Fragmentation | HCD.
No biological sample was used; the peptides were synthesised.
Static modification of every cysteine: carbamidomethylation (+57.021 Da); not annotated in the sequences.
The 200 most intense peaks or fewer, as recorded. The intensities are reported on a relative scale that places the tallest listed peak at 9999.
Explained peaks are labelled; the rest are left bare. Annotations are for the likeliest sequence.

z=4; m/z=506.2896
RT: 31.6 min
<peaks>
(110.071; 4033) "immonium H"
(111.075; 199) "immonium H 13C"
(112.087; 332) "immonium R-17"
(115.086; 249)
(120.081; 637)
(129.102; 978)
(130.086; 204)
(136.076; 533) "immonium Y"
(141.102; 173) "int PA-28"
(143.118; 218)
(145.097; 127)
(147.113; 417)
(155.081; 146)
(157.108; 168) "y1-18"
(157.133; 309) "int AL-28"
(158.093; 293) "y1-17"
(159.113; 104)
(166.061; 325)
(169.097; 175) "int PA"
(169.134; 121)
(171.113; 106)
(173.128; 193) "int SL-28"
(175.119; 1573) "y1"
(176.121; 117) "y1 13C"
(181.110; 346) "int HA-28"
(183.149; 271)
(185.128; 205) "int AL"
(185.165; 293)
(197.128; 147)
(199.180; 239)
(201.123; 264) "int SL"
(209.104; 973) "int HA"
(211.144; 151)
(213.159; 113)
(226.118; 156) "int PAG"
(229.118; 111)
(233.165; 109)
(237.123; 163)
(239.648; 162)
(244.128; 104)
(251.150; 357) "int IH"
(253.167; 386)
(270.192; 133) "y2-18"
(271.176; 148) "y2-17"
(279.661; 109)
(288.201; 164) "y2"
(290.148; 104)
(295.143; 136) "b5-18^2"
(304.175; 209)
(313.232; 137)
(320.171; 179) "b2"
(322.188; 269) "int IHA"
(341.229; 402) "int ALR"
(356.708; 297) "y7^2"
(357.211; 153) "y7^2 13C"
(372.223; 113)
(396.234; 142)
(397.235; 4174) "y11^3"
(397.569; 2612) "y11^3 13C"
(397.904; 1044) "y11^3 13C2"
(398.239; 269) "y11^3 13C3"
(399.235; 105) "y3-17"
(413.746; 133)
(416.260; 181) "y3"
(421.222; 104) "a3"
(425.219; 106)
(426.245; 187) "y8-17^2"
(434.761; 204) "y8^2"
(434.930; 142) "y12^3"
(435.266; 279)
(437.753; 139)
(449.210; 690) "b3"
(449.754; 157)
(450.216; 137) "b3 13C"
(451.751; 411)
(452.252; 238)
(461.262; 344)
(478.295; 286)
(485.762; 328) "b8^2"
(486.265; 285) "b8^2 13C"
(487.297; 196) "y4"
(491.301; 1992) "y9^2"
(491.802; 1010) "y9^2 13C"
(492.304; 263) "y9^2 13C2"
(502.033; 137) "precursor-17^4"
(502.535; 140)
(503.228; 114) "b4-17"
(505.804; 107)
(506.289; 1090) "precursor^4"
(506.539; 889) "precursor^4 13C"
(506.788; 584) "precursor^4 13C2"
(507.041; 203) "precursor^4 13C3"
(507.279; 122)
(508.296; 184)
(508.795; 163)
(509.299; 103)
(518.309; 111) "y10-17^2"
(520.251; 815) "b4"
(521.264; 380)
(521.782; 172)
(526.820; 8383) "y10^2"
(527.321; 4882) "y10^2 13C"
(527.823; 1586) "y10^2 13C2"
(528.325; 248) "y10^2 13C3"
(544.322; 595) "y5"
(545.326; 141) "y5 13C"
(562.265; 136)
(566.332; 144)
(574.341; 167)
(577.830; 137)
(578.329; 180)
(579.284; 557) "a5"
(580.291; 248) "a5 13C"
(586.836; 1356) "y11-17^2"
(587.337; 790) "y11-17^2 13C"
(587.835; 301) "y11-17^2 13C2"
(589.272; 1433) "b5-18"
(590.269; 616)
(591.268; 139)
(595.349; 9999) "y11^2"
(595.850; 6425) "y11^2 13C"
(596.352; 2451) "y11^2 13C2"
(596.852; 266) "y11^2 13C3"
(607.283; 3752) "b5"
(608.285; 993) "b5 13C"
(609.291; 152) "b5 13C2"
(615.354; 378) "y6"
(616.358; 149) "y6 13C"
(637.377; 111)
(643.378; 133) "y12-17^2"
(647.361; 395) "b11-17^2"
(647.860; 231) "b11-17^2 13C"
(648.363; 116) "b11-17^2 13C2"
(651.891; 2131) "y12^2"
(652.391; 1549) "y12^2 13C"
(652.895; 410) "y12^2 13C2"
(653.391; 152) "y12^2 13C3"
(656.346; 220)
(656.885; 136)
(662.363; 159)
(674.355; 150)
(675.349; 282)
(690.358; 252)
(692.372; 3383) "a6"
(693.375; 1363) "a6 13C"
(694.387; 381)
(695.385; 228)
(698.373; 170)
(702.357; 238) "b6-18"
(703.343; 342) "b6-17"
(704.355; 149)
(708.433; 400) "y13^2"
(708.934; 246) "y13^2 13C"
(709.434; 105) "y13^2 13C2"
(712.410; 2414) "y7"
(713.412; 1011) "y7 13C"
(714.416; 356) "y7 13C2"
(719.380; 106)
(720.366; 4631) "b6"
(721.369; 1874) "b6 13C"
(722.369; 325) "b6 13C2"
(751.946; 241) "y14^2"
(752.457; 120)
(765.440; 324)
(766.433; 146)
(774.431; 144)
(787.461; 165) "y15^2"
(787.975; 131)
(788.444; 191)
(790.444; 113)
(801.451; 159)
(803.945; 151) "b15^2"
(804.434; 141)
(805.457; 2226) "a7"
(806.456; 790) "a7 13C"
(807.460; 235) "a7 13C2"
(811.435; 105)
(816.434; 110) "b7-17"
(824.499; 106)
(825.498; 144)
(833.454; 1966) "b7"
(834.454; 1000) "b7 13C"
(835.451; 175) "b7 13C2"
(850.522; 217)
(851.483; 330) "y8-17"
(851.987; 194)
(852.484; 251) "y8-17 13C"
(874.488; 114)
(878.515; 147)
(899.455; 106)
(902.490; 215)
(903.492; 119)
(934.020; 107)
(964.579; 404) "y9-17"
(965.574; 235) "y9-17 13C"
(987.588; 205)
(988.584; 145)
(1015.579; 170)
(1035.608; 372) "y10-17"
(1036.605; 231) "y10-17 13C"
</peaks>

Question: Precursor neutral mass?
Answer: Multiplying (m/z − 1.00728) by 4 gives a neutral mass of 2021.129 Da.

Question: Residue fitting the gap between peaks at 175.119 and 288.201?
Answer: Spacing 113.082 -> leucine or isoleucine (L/I), residue mass 113.084.

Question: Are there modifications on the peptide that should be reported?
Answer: No reportable modification.

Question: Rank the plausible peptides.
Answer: RYEASLIHALRPAGAQLR - very strong, 99%

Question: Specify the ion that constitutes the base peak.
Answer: Peak at m/z 595.349, assigned y11^2: the last 11 residues (HALRPAGAQLR), charge 2+.

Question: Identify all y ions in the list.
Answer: y1, y2, y3, y4, y5, y6, y7, y8, y9, y10, y11, y12, y13, y14 and y15.